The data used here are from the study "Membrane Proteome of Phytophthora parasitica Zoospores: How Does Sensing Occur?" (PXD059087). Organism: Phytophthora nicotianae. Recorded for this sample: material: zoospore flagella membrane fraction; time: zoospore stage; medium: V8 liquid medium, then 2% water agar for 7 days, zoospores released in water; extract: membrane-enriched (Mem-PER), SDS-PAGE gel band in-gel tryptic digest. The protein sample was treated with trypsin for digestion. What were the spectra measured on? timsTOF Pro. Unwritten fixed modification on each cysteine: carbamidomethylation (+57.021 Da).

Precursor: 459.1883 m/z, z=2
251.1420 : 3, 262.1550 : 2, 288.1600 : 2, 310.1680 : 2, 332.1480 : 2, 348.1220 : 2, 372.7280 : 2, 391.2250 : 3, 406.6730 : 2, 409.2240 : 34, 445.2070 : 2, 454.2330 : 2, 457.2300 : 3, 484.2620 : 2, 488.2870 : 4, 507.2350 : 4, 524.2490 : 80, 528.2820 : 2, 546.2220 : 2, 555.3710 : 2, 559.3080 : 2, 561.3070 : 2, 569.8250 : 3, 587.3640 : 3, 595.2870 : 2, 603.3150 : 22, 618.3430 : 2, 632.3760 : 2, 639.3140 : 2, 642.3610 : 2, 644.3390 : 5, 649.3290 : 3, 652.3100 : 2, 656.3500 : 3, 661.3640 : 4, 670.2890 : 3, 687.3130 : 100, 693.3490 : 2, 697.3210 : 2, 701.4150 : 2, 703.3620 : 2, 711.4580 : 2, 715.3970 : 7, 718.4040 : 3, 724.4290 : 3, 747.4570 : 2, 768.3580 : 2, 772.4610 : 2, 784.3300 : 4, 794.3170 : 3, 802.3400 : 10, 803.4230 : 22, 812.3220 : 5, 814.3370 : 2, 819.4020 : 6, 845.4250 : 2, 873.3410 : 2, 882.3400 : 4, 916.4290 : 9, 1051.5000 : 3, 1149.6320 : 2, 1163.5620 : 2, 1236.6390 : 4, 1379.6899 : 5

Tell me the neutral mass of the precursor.
In daltons, 916.362, from (m/z − 1.00728) × 2.

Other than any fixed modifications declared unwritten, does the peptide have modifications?
Nope.

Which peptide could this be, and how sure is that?
DDYDFSR (confident)

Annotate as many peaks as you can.
262.1550 is y2; 409.2240 is y3; 524.2490 is y4; 687.3130 is y5; 802.3400 is y6; 670.2890 is y5-NH3; 784.3300 is y6-H2O

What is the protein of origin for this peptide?
Voltage-dependent anion-selective channel protein (L914_15470, W2MP03), residues 18 to 24; the same sequence is also encoded elsewhere (other genes: 4).

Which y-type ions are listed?
y2, y3, y4, y5 and y6.